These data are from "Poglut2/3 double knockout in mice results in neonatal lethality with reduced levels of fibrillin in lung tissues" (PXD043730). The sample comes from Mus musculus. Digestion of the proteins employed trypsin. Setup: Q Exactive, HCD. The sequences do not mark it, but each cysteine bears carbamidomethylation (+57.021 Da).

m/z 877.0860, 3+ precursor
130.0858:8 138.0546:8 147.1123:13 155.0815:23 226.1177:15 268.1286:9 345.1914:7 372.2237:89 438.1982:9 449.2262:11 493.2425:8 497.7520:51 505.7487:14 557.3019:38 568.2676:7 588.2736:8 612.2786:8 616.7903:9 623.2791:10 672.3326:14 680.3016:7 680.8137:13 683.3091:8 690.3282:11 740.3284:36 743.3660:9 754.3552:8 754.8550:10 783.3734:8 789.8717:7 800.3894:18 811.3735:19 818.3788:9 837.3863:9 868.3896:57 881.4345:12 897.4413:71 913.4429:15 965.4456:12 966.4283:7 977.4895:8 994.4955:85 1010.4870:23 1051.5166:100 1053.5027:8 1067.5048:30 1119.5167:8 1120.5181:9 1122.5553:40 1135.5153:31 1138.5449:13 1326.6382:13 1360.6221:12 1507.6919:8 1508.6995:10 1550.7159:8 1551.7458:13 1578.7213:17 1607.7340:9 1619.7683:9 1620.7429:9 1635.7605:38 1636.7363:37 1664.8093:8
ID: GAPGDRGEAGPP[+15.9949]GPAGFAGPPGADGQPGAK (highly likely)
Molecular formula: C112H169N35O39 | Calculated monoisotopic mass: 2628.2317 Da | Precursor error: +1.7 ppm | Intensity explained: 79% | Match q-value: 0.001 | Source protein: Collagen alpha-1(I) chain (Col1a1, P11087) | Organism: Mus musculus | Observed mass: 2628.236 Da | Residues the ladder does not order: G1-P3, G4-E8, G25-Q26, P27-A29
Peak labels:
- 130.0858: y1-NH3+
- 147.1123: y1+
- 155.0815: internal PG
- 226.1177: b3+
- 268.1286: internal GPP[+15.9949]
- 372.2237: y4+
- 438.1982: internal PPGAD
- 449.2262: y10++
- 493.2425: internal PP[+15.9949]GPAG
- 497.7520: y11++
- 557.3019: y6+
- 568.2676: b13++
- 616.7903: b14++
- 672.3326: y7+
- 680.8137: b16++
- 690.3282: y16-H2O++
- 740.3284: b8+
- 743.3660: y8+
- 754.3552: b17++
- 754.8550: b17++ isotope
- 783.3734: y9-NH3+
- 789.8717: b18++
- 800.3894: y9+
- 811.3735: b9+
- 818.3788: b19++
- 868.3896: b10+
- 881.4345: y20++
- 897.4413: y10+
- 965.4456: b11+
- 994.4955: y11+
- 1051.5166: y12+
- 1120.5181: b26-H2O++
- 1122.5553: y13+
- 1135.5153: b13+
- 1326.6382: y15+
- 1360.6221: b16+
- 1507.6919: b17+
- 1508.6995: b17+ isotope
- 1551.7458: y18+
- 1578.7213: b18+
- 1635.7605: b19+
- 1664.8093: y19+